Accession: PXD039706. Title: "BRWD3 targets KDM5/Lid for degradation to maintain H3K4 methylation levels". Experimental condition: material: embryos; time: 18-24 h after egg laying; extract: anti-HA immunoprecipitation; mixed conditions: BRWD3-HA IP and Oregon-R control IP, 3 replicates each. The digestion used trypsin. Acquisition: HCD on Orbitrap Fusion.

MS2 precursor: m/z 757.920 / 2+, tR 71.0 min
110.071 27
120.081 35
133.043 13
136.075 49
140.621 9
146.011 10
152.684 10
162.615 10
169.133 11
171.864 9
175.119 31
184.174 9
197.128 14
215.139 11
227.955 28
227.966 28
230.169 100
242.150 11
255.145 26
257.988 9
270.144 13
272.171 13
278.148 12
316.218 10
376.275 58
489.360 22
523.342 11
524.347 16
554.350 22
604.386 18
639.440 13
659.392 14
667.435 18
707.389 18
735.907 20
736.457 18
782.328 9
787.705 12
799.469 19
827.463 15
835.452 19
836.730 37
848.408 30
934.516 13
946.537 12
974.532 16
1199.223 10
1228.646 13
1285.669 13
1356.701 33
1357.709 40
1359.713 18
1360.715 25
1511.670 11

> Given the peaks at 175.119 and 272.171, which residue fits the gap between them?
The residue mass of proline (P) is 97.053, which matches the gap of 97.052.

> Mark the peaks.
175.119 [y1 +R] | 272.171 [y2 +P] | 848.408 [y7] | 1228.646 [y11] | 554.350 [b4] | 667.435 [b5 +L] | 827.463 [b6 +C(cam)] | 974.532 [b7 +F] | 255.145 [y2-NH3] | 316.218 [a2] | 639.440 [a5] | 799.469 [a6] | 946.537 [a7] | 270.144 [internal PAT] | 120.081 [F immonium] | 133.043 [C(cam) immonium] | 230.169 [cleaved tag]

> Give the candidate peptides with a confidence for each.
(tmt)-GGPLLC(cam)FPATPR (confidence 0.99)

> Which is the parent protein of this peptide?
Trio (trio, Q7KY09), residues 28 to 39.